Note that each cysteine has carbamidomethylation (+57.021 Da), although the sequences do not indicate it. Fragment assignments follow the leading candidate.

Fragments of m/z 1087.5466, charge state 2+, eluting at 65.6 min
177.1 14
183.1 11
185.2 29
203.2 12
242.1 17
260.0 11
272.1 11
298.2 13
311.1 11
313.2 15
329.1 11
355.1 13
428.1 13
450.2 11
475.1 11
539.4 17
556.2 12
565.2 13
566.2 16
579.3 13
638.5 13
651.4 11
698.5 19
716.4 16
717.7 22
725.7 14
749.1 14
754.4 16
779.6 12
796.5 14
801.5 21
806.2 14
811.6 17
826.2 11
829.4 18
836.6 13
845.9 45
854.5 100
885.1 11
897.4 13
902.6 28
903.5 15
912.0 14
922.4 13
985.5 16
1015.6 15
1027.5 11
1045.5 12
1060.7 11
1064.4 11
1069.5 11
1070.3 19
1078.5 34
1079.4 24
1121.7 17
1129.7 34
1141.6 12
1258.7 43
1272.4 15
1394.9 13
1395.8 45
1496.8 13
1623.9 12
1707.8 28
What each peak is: 185.2 y1 | 298.2 y2 | 539.4 y4 | 638.5 y5 | 801.5 y6 | 902.6 y7 | 1015.6 y8 | 1129.7 y9 | 1258.7 y10 | 1395.8 y11 | 698.5 y11++ | 1496.8 y12 | 749.1 y12++ | 806.2 y13++ | 1707.8 y14 | 854.5 y14++ | 912.0 y15++ | 985.5 y16++ | 1045.5 b9 | 1272.4 b11 | 1027.5 b9-H2O | 1141.6 b10-H2O | 177.1 a2 | 1078.5 p-H2O++ | 903.5 y7 isotope
Proposed sequence: GFFDPNTHENLTYVQLLR[Label:13C(6)15N(4)] 99%
Modified residues: a heavy SILAC label on R18
Elemental formula: C93[13C]6H146N22[15N]4O29
Monoisotopic mass: 2173.0832 Da
Intensity explained: 51%
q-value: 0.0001
Protein: Epiplakin (EPPK1, P58107)
Residues whose order the peaks leave open: G1-F2, Q15-L16

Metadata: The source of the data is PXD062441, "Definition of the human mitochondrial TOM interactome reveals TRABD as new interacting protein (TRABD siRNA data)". Sample organism: Homo sapiens. Experimental condition: strain: HEK293 Flp-In T-REx; material: whole cell lysate; medium: SILAC DMEM high glucose with 10% dialyzed FBS; time: 72 h after siRNA transfection; silac mix: TRABD siRNA versus non-targeting siRNA. The proteins underwent trypsin digestion. Instrument: Orbitrap Ascend (fragmentation by HCD). Fragment m/z values are accurate only to about 0.5.